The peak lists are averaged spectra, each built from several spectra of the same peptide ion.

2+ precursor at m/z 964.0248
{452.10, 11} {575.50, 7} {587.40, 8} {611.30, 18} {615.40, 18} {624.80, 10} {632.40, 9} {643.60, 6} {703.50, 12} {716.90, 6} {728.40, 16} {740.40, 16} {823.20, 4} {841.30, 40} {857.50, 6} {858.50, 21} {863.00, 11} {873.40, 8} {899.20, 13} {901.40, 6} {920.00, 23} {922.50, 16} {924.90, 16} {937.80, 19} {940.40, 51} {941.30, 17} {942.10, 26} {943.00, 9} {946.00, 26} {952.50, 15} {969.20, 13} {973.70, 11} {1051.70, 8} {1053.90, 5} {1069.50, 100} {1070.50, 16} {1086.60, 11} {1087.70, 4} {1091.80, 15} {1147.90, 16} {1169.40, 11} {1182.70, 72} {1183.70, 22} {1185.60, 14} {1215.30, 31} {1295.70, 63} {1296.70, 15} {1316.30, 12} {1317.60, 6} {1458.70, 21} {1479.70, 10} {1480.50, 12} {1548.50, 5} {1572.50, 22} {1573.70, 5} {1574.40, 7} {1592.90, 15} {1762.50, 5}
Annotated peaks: 611.30 (y5), 740.40 (y6), 841.30 (y7), 940.40 (y8), 1069.50 (y9), 1182.70 (y10), 1295.70 (y11), 1458.70 (y12), 632.40 (b6), 858.50 (b8), 1086.60 (b10), 1479.70 (b13), 1592.90 (b14), 823.20 (y7-H2O), 922.50 (y8-H2O), 452.10 (b5-NH3), 615.40 (b6-NH3), 728.40 (b7-NH3), 941.30 (y8 isotope), 1070.50 (y9 isotope), 1087.70 (b10 isotope), 1183.70 (y10 isotope), 1296.70 (y11 isotope), 1480.50 (b13 isotope)
Hits:
- LGALNYLLEVTEYLTSK | secure
Mods: none
Calculated monoisotopic mass: 1926.0350 Da
Share of listed intensity explained: 59%
Source protein: UPF0588 membrane protein C20F10.02c (SPBC20F10.02c, O42972)
Species: Schizosaccharomyces pombe
Order not fixed by the main ion series: L1-N5, T15-K17

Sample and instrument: Taxonomy: Schizosaccharomyces pombe. Fragmented by CID. Fragment masses are of low resolution, good to about 0.5 m/z.